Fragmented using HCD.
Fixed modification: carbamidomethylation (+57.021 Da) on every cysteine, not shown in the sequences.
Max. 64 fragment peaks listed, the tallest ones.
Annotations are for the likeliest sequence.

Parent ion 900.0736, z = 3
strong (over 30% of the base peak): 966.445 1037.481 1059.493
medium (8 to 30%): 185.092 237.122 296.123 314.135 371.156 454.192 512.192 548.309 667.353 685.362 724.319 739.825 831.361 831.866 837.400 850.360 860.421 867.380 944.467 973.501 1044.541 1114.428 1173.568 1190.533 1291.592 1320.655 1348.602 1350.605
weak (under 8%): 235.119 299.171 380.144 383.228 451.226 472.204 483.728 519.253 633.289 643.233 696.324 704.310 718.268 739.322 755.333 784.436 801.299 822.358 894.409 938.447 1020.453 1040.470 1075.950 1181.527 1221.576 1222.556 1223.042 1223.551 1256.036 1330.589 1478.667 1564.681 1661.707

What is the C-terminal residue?
Phenylalanine, i.e. F.

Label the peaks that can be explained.
237.122,y_2
548.309,y_5
685.362,y_6
784.436,y_7
944.467,y_8
1059.493,y_9
1190.533,y_10
1291.592,y_11
1348.602,y_12
739.322,y_13^2
1564.681,y_14
1661.707,y_15
831.361,y_15^2
299.171,b_3
724.319,b_6
837.400,b_7
966.445,b_8
483.728,b_8^2
1037.481,b_9
519.253,b_9^2
1221.576,b_11
1350.605,b_12
704.310,b_13^2
1075.950,b_19^2
667.353,y_6-18
1330.589,y_12-18
822.358,y_15-18^2
1256.036,y_22-17^2
1020.453,b_9-17
1222.556,b_22-18^2
1223.042,b_22-17^2
696.324,a_6
938.447,a_8
894.409,precursor-17^3
185.092,int. PS
235.119,int. HP
296.123,int. PSE-18
314.135,int. PSE
371.156,int. PSEG
383.228,int. PLTA
451.226,int. HLEA
472.204,int. PSEGT
512.192,int. DCVH
739.825,y_13^2 M+1
831.866,y_15^2 M+1
1223.551,b_22-17^2 M+1

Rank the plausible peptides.
AVQCQHLEAPSEGTMDCVHPLTAF [very strong]

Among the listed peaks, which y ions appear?
y2, y5, y6, y7, y8, y9, y10, y11, y12, y13, y14 and y15.